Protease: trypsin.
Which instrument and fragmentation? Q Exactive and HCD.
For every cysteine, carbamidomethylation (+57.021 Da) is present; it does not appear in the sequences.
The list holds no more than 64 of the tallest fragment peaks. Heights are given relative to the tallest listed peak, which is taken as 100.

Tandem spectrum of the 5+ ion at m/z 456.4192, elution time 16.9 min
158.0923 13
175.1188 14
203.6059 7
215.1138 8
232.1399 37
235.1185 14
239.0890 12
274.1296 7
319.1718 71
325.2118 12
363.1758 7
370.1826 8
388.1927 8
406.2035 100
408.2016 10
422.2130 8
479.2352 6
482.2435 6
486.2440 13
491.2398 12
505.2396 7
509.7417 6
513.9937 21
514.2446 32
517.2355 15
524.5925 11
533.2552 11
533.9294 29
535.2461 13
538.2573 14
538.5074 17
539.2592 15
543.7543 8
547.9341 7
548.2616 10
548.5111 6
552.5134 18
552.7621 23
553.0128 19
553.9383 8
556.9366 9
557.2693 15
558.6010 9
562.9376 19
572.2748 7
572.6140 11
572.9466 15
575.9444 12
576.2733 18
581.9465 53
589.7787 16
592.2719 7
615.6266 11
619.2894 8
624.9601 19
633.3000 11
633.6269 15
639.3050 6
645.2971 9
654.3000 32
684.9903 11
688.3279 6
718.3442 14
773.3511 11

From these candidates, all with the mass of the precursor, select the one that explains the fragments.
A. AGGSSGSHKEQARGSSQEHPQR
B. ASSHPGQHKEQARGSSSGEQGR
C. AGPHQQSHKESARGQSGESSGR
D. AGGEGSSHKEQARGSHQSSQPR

AGPHQQSHKESARGQSGESSGR, listed as C. b and y ions that find a matching peak: 2 for A, 4 for B, 21 for C and 1 for D.

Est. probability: 99%
Ion assignments: 175.1188 is y1 | 232.1399 is y2 | 319.1718 is y3 | 406.2035 is y4 | 203.6059 is y4++ | 535.2461 is y5 | 592.2719 is y6 | 589.7787 is y12++ | 654.3000 is y13++ | 718.3442 is y14++ | 479.2352 is y14+++ | 639.3050 is y18+++ | 684.9903 is y19+++ | 363.1758 is b4 | 491.2398 is b5 | 619.2894 is b6 | 486.2440 is b9++ | 533.9294 is b15+++ | 562.9376 is b16+++ | 581.9465 is b17+++ | 624.9601 is b18+++ | 158.0923 is y1-NH3 | 215.1138 is y2-NH3 | 388.1927 is y4-H2O | 517.2355 is y5-H2O | 645.2971 is y13-H2O++ | 235.1185 is int(PH)